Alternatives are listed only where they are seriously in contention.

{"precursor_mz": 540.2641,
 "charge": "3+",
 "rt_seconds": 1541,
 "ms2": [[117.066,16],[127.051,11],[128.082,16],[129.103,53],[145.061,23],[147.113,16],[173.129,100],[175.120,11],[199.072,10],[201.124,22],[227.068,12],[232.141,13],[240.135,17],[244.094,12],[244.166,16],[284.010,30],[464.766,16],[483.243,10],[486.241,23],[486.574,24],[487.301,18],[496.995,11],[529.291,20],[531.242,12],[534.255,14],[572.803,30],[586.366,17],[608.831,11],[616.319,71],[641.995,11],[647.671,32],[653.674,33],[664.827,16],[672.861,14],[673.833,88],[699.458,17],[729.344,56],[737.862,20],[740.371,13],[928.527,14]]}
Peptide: GSQDSSENDLVRSPK (0.99)
PTMs: none
Chemical formula: C64H107N21O28
Mass error: +6.8 ppm
Share of listed intensity explained: 56%
Protein: Villin-like protein (VILL, O15195)
Location: 761-775
Order not shown by the fragments: G1-S2, N8-D9, R12-S13
Peak annotations: y1 at 147.113, y2 at 244.166, y4 at 487.301, y5 at 586.366, y6 at 699.458, y8 at 928.527, y8 2+ at 464.766, y9 2+ at 529.291, y10 2+ at 572.803, y11 2+ at 616.319, y12 2+ at 673.833, y13 2+ at 737.862, b2 at 145.061, y1-H2O at 129.103, y12-H2O 2+ at 664.827, y13-NH3 2+ at 729.344, b2-H2O at 127.051, a2 at 117.066, prec-H2O 3+ at 534.255, int. QD at 244.094

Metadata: The sample is from Homo sapiens. Cleavage enzyme: trypsin. For these spectra the fragmentation method was HCD.